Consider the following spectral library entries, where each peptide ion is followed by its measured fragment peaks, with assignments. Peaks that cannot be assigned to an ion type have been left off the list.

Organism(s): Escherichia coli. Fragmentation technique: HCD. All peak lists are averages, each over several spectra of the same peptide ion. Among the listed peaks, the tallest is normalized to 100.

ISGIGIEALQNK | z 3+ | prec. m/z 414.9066
[702.375,6] y6
[684.367,4] y6-H2O
[573.337,10] y5
[502.297,8] y4
[428.250,9] b5
[400.253,9] a5
[389.212,6] y3
[372.187,7] y3-NH3
[371.201,6] y3-H2O
[315.165,11] int(SGIG)
[261.156,12] y2
[258.144,7] b3
[244.128,3] y2-NH3
[240.134,6] b3-H2O
[201.123,6] b2
[173.128,4] a2
[147.112,7] y1
[129.102,12] y1-H2O
[102.055,17] imm E
[86.097,100] imm L/I
Match confidence: 99%

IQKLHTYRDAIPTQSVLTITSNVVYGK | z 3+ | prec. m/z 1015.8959
[1706.946,29] y16
[1402.775,7] y25++
[1380.784,20] y13
[1339.755,100] b11
[1338.731,10] y24++
[1311.761,14] a11
[1293.750,13] y12
[1290.715,10] b23++
[1282.194,19] y23++
[1241.684,12] b22++ 13C
[1241.185,7] b22++
[1226.669,9] b10
[1213.660,9] y22++
[1194.682,59] y11
[1090.122,8] b19++
[1081.600,65] y10
[1081.117,8] b19-H2O++
[1033.579,13] b18++
[1024.574,14] b18-H2O++
[983.057,25] b17++
[980.549,26] y9
[926.515,28] b16++
[917.509,24] b16-H2O++
[876.979,20] b15++
[867.464,40] y8
[853.975,14] y16++
[833.464,15] b14++
[769.430,7] b13++
[766.414,15] y7
[718.908,7] b12++
[679.381,6] y6
[670.382,49] b11++
[620.392,6] b5
[613.840,21] b10++
[513.270,6] int(PTQSV)
[483.332,15] b4
[466.268,18] y4
[465.321,6] b4-H2O
[414.201,7] int(PTQS)
[370.248,6] b3
[367.200,46] y3
[327.169,11] int(PTQ)
[309.158,8] int(PTQ-H2O)
[242.152,21] b2
[230.115,9] int(TQ)
[225.125,5] b2-NH3
Match confidence: 99%

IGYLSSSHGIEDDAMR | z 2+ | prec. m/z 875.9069
[1417.641,7] y13
[1304.555,47] y12
[1287.550,8] y12-H2O 13C
[1286.548,7] y12-H2O
[1217.522,27] y11
[1130.491,25] y10
[1043.459,38] y9
[906.399,74] y8
[902.437,6] b9
[867.404,10] prec-H2O++ 13C
[866.907,6] prec-H2O++
[849.379,12] y7
[845.419,8] b8
[819.868,16] y15++ 13C
[819.364,14] y15++
[817.427,9] a8
[791.353,9] y14++ 13C
[790.857,7] y14++
[736.294,21] y6
[709.322,15] y13++
[652.781,16] y12++
[609.260,7] y11++
[607.251,13] y5
[565.747,6] y10++
[522.232,14] y9++
[492.224,33] y4
[421.208,7] int(GYLS)
[377.196,50] y3
[334.176,49] b3
[277.155,7] int(YL)
[249.160,7] int(YL-CO)
[225.099,6] int(SH)
[221.092,9] int(GY)
[201.124,9] int(LS)
[193.097,10] int(GY-CO)
[175.119,35] y1
[171.113,8] b2
[158.092,7] y1-NH3
[136.076,100] imm Y
Match confidence: 99%